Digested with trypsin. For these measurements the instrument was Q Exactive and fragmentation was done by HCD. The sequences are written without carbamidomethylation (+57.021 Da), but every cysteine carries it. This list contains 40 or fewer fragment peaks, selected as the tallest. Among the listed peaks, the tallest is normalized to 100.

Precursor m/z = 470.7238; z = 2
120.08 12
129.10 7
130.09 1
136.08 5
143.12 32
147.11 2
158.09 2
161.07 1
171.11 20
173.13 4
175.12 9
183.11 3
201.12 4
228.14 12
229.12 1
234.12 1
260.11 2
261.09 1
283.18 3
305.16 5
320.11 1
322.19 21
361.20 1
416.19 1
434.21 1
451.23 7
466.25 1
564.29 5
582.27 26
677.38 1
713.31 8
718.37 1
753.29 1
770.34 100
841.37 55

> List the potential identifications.
VAGMMEFR (near certain)

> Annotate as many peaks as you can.
120.08 [imm. F], 143.12 [a2], 158.09 [y1-NH3], 171.11 [b2], 175.12 [y1], 228.14 [b3], 260.11 [int(AGM)], 261.09 [int(ME)], 305.16 [y2-NH3], 320.11 [int(GMM)], 322.19 [y2], 434.21 [y3-NH3], 451.23 [y3], 582.27 [y4], 713.31 [y5], 770.34 [y6], 841.37 [y7]

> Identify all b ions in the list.
b2 and b3.